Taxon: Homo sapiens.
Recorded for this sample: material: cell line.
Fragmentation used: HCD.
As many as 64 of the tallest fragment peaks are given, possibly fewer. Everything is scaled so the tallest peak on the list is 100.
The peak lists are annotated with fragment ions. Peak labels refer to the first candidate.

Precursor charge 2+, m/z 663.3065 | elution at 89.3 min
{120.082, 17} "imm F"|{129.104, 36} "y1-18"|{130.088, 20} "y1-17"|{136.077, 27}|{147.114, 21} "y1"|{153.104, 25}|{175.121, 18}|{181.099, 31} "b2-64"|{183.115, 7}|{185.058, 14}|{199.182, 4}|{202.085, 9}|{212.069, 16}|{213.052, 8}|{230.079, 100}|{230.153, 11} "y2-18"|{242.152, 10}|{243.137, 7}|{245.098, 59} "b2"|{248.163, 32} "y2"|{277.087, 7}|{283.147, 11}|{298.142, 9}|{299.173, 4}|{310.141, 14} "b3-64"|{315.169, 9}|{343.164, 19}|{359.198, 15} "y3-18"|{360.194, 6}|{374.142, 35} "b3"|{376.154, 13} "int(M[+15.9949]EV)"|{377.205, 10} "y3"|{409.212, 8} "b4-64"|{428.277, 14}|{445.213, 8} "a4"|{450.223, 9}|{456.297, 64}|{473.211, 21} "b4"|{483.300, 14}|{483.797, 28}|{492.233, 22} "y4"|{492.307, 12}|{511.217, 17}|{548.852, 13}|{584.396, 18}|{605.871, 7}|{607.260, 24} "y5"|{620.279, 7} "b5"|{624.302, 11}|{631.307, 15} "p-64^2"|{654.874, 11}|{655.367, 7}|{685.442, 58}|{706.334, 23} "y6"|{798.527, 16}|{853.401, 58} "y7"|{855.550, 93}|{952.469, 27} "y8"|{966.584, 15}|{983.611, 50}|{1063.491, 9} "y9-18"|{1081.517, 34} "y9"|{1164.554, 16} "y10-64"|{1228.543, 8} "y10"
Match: PM[+15.9949]EVFVDDETK
Estimated probability: 0.99
Formula: C57H88N12O22S
Calculated mass: 1324.5857 Da
Precursor error: +9.6 ppm
Matched intensity: 44%
Protein: ATP-dependent RNA helicase DDX39A (DDX39A, O00148)
Protein positions: 245-255
Species: Homo sapiens
Order not shown by the fragments: none